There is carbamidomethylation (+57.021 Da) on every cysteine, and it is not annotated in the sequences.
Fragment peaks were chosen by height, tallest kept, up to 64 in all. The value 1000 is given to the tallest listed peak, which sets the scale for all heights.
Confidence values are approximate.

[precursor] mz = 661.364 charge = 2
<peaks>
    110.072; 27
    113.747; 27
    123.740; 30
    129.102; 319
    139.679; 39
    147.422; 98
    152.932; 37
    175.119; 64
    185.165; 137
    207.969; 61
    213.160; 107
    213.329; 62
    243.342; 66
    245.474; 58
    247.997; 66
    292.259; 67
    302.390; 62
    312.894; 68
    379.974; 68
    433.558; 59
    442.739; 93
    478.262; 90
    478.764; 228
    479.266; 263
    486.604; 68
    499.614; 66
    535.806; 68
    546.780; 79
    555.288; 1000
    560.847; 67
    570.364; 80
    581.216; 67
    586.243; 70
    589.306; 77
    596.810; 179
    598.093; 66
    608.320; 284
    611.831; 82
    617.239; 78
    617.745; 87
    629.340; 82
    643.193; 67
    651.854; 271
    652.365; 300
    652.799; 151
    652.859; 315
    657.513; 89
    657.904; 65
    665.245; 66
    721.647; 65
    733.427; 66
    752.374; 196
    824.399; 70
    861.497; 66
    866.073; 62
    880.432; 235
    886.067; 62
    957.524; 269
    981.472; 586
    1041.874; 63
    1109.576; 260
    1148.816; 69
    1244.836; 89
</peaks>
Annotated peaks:
| m/z | ion |
|---|---|
| 175.119 | y1 |
| 589.306 | y5 |
| 752.374 | y6 |
| 880.432 | y7 |
| 981.472 | y8 |
| 1109.576 | y9 |
| 555.288 | y9++ |
| 611.831 | y10++ |
| 213.160 | b2 |
| 570.364 | b5 |
| 733.427 | b6 |
| 861.497 | b7 |
| 546.780 | y9-NH3++ |
| 185.165 | a2 |
| 652.365 | precursor-H2O++ |
| 652.859 | precursor-NH3++ |
Candidate: VIKTQYQSAQR
Confidence in the match: 0.99
Chemical formula: C57H96N18O18; Intensity explained: 45%; Bond coverage: 8 of 10; Precursor neutral mass: 1320.713 Da

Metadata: Fragmentation technique: HCD. Material: synthetic peptides.